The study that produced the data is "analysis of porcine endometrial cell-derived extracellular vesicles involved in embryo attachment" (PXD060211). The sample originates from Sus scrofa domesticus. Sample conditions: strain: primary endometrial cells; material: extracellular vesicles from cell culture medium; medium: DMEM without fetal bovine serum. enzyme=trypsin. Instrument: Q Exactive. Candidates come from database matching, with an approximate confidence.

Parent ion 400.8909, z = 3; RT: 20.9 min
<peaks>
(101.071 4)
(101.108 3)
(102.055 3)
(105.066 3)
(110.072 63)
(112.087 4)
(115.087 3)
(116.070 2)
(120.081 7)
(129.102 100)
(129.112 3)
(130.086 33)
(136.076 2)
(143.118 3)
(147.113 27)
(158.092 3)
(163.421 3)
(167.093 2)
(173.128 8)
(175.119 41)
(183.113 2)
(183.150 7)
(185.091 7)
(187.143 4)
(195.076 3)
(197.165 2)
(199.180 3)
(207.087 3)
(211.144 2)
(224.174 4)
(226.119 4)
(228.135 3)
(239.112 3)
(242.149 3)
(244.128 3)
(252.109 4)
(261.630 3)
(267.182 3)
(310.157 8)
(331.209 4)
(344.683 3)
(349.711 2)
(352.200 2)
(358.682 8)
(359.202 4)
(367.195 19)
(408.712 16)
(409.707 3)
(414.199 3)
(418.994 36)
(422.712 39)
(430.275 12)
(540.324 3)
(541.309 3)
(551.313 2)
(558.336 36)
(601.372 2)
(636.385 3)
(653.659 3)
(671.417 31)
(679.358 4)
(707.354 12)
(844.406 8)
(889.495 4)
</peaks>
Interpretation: HNNRPPQPLK
Estimated confidence: very strong
Competing matches: -
Mods: none
Formula: C52H85N19O14
Intensity explained: 46%
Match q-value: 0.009
Protein: Carbonic anhydrase (CA1, A0A8D0JYP3)
Neutral mass: 1199.651 Da
Ion assignments:
ion	m/z
imm. Q	101.071
imm. K	101.108
imm. H	110.072
imm. R-NH3	112.087
y1-H2O	129.102
imm. R	129.112
y1-NH3	130.086
y1	147.113
b2	252.109
b4++	261.630
b5++	310.157
b6++	358.682
b7-NH3++	414.199
b7++	422.712